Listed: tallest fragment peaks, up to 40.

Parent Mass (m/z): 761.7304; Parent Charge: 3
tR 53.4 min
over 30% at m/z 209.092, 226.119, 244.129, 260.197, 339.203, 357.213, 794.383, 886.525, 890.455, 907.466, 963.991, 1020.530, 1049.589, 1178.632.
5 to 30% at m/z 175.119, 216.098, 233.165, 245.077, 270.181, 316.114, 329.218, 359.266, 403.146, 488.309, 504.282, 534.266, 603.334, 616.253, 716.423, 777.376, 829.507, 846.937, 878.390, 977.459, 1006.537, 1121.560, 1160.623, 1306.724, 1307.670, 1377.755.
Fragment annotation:
y2+	260.197
y3+	359.266
y4+	488.309
y5+	603.334
y6+	716.423
y7+	829.507
y8+	886.525
y9+	1049.589
y10+	1178.632
y11+	1306.724
y12+	1377.755
y15++	846.937
y16++	890.455
y17++	963.991
y18++	1020.530
b2+	244.129
b3+	357.213
b4+	504.282
b7+	777.376
b9+	977.459
y10-H2O+	1160.623
b2-H2O+	226.119
b3-H2O+	339.203
a3+	329.218
int DE	245.077
int ADE	316.114
int SADE	403.146
Top candidate: DKIFSADEAKEYGLIDEVIK (99%)
Mods: none; Monoisotopic mass: 2282.1682 Da; Error: +0.5 ppm; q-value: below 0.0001; Species: Frankia alni; Observed mass: 2282.169 Da; Residues the ladder does not order: D1-K2, A6-D7, I19-K20

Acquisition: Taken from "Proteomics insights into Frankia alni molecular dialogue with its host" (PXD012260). Source species: Frankia alni ACN14a. The sample: strain: ACN14a. Enzyme: trypsin. The instrument in this experiment was Q Exactive.